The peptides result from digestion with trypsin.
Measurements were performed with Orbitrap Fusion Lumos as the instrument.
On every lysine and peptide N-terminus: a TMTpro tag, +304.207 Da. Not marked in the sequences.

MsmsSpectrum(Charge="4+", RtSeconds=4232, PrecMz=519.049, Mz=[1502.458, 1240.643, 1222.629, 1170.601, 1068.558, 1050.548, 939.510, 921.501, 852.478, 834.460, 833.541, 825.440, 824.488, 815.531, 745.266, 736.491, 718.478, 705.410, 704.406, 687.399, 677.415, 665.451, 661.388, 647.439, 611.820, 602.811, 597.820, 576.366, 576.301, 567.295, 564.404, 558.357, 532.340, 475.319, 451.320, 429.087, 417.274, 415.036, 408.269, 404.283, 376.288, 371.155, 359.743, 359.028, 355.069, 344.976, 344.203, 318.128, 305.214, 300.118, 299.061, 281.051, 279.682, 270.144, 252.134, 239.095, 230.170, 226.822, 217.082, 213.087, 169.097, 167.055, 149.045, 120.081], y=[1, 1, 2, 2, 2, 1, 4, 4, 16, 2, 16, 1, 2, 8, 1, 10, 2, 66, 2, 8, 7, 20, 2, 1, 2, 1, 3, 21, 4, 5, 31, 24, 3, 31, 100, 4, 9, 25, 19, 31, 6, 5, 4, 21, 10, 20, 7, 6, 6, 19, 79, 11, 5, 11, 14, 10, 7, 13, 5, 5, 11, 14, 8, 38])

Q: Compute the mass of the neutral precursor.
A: The calculation (m/z − 1.00728) × 4 returns 2072.167 Da.

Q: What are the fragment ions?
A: 451.32 [y1+]; 564.40 [y2+]; 665.45 [y3+]; 736.49 [y4+]; 833.54 [y5+]; 417.27 [y5++]; 404.28 [b1+]; 475.32 [b2+]; 576.37 [b3+]; 705.41 [b4+]; 852.48 [b5+]; 939.51 [b6+]; 1068.56 [b7+]; 1240.64 [b9+]; 647.44 [y3-H2O+]; 718.48 [y4-H2O+]; 359.74 [y4-H2O++]; 815.53 [y5-H2O+]; 408.27 [y5-H2O++]; 558.36 [b3-H2O+]; 687.40 [b4-H2O+]; 834.46 [b5-H2O+]; 921.50 [b6-H2O+]; 1050.55 [b7-H2O+]; 1222.63 [b9-H2O+]; 376.29 [a1+]; 677.42 [a4+]; 824.49 [a5+]; 169.10 [internal AP]; 217.08 [internal SE]; 252.13 [internal TAP-H2O]; 270.14 [internal TAP]; 300.12 [internal SET-H2O]; 318.13 [internal SET]; 120.08 [Imm-F]; 305.21 [intact tag]

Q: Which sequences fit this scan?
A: VATEFSETAPATLK
Posterior probability: 99%

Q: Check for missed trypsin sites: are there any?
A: None were missed.

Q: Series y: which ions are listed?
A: y1, y2, y3, y4 and y5.